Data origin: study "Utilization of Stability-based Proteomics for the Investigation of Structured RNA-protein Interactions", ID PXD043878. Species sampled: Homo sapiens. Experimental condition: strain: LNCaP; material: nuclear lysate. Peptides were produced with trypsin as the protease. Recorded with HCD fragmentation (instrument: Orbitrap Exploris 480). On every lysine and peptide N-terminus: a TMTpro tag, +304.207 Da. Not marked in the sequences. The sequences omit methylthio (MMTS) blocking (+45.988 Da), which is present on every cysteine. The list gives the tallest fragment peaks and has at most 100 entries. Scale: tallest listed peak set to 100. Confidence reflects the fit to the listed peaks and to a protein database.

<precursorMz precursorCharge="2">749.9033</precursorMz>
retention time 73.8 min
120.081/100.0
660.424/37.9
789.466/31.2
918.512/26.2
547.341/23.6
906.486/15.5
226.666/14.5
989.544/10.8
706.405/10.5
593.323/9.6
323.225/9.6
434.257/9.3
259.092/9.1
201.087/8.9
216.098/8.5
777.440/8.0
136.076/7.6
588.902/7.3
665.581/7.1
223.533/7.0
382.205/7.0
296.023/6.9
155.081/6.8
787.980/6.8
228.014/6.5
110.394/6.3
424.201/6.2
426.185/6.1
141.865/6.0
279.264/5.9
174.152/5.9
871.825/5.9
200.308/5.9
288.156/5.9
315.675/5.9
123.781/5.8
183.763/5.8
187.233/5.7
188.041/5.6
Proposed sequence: unknown